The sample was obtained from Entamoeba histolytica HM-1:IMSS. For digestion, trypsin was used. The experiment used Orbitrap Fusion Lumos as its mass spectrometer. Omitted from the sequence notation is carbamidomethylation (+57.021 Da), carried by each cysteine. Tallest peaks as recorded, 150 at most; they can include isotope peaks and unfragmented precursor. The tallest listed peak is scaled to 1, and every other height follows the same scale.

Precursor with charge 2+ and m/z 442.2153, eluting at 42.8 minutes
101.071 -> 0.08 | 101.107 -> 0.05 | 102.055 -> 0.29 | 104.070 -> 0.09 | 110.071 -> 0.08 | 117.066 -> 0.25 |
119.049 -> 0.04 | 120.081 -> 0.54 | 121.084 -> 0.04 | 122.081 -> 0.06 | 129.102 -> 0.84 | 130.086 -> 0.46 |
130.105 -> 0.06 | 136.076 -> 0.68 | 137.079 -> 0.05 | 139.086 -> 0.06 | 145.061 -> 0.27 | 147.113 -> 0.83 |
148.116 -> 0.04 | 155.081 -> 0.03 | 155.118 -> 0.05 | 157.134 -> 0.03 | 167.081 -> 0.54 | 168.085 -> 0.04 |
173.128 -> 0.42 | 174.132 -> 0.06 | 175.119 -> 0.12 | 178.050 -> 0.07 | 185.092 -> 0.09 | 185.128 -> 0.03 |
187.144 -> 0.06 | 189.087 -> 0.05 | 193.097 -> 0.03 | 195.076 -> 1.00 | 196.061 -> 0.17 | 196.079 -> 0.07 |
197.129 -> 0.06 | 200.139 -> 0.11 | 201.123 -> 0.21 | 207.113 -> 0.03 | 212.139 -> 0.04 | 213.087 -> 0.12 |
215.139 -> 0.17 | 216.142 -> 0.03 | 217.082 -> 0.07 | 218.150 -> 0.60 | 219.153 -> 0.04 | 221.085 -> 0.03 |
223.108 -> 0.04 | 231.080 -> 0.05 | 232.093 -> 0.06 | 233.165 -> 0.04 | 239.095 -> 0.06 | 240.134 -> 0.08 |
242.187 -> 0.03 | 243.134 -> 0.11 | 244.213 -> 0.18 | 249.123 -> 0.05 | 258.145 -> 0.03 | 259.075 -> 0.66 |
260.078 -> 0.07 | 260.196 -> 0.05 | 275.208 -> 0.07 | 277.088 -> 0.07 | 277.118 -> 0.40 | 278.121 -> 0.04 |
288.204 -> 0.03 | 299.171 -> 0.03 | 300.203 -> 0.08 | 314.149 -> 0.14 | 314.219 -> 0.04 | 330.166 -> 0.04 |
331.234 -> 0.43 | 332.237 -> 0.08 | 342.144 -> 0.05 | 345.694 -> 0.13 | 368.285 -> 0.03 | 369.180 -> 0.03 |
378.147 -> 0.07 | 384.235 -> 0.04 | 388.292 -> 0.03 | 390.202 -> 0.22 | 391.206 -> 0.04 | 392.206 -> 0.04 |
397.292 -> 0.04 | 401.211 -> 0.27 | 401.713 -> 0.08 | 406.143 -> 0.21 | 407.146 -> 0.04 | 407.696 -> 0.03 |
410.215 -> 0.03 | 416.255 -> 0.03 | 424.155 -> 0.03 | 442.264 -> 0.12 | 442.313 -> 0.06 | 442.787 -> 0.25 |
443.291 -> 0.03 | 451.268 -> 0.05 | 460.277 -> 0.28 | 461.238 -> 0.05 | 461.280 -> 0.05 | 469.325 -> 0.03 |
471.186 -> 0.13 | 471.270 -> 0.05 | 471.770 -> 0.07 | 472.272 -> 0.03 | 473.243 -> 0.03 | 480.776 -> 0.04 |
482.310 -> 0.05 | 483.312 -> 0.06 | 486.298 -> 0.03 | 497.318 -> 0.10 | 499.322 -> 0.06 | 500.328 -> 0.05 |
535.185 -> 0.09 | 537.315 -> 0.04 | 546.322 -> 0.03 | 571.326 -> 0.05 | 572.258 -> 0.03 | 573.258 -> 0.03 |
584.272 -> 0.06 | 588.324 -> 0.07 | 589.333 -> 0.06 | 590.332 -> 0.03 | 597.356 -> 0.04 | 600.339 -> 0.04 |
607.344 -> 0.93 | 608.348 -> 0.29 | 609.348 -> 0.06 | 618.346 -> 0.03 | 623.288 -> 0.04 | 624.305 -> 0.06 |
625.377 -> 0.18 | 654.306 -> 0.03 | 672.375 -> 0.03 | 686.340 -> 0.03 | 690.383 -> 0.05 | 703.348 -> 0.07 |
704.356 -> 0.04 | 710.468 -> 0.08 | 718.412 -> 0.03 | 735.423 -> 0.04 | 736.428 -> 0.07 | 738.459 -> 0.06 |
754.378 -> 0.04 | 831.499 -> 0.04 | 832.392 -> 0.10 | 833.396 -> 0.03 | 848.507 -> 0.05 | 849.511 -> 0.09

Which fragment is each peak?
y1 +K = 147.11, y2 +A = 218.15, y3 +L = 331.23, y4 +E = 460.28, y5 +F = 607.34, y6 +M[+15.9949] = 754.38, b2 +EM[+15.9949] = 277.09, b3 +F = 424.16, y1-H2O = 129.10, y1-NH3 = 130.09, y2-H2O = 200.14, y2-NH3 = 201.12, y4-H2O = 442.26, y6-CH4SO = 690.38, y6-NH3^2+ = 369.18, b2-CH4SO = 213.09, b2-H2O = 259.08, b3-H2O = 406.14, b4-H2O = 535.19, a1 = 102.06, prec-CH4SO^2+ = 410.22, internal FEL = 390.20, internal FELA = 461.24, immonium K = 101.11, immonium F = 120.08, immonium F 13C = 121.08, y1-H2O 13C = 130.11, y1 13C = 148.12, y2 13C = 219.15, b2-H2O 13C = 260.08, y3 13C = 332.24, internal FEL 13C = 391.21, b3-H2O 13C = 407.15, y4 13C = 461.28, y5 13C = 608.35, y5 13C2 = 609.35

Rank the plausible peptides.
EM[+15.9949]FELAK
Est. probability: 99%
Another precursor seems to contribute: RNLLQLK/2 at m/z 442.79, with y2 = 260.20, b3 = 384.24, b4 = 497.32, b5 = 625.38, b6 = 738.46